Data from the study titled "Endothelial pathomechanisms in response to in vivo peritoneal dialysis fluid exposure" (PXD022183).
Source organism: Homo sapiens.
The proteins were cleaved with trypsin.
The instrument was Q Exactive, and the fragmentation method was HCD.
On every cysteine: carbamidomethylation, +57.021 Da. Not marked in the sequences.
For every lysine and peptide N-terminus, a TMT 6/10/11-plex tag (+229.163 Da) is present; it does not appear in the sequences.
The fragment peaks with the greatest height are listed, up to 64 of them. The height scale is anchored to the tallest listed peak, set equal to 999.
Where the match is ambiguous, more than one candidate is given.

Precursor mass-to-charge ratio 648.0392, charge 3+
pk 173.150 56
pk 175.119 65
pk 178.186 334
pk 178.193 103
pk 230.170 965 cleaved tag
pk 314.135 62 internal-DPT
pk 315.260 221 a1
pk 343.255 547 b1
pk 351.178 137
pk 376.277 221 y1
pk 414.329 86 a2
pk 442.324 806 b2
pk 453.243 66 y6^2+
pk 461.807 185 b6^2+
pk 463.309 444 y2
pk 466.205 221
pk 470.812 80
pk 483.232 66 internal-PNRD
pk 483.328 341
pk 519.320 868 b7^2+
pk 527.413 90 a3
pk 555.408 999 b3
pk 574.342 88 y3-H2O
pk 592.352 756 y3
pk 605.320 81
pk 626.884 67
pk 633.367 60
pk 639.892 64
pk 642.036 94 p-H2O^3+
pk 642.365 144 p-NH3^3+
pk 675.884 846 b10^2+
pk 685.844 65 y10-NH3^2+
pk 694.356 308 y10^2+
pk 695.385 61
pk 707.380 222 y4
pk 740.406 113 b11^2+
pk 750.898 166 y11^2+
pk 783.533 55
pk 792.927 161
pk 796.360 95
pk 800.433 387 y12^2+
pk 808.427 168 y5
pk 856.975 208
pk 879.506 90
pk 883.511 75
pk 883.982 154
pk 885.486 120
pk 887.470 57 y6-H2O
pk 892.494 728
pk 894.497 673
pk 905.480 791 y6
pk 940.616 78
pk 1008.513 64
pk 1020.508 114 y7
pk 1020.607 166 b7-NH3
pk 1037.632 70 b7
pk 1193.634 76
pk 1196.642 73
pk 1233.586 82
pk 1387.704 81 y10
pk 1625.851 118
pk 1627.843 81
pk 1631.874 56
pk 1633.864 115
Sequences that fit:
- LVIPNRDPTDESK (99%)
PTMs: only the fixed ones; Formula: C79[13C]8H146N20[15N]2O27; Calculated mass: 1941.0937 Da; Explained intensity: 68%; Bonds covered: 10 of 12; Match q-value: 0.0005; Organism: Homo sapiens; Residues the ladder does not order: P4-R6